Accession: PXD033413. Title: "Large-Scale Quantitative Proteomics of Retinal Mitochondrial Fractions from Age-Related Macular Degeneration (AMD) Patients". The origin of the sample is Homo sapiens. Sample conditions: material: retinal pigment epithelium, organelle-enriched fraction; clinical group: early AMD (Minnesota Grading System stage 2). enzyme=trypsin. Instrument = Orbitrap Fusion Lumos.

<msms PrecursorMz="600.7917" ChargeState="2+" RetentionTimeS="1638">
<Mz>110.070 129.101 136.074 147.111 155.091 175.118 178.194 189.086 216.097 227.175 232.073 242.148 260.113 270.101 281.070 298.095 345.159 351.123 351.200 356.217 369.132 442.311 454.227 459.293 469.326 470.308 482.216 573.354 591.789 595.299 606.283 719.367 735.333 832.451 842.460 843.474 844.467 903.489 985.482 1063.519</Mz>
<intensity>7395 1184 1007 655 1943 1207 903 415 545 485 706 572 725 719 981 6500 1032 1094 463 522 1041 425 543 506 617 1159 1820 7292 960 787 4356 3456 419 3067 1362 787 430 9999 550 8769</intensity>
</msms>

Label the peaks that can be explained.
175.12 = y(1) | 606.28 = y(6) | 719.37 = y(7) | 832.45 = y(8) | 903.49 = y(9) | 1063.52 = y(10) | 298.10 = b(2) | 369.13 = b(3) | 482.22 = b(4) | 595.30 = b(5) | 351.12 = b(3)-H2O | 270.10 = a(2) | 591.79 = precursor-H2O^2 | 189.09 = internal-ST | 227.18 = internal-LL | 232.07 = internal-C[Carbamidomethyl]A | 345.16 = internal-C[Carbamidomethyl]AL | 110.07 = H immonium

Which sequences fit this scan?
HC[Carbamidomethyl]ALLGSTGER (99%)

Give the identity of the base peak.
The peak at m/z 903.489 is assigned to y(9), which represents the last 9 residues (ALLGSTGER), charge 1+.

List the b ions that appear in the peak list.
b2, b3, b4 and b5.

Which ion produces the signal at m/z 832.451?
The peak at m/z 832.451 is assigned to y(8), which represents the last 8 residues (LLGSTGER), charge 1+.

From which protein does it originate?
Hormone-sensitive lipase (LIPE, Q05469), residues 708 to 718.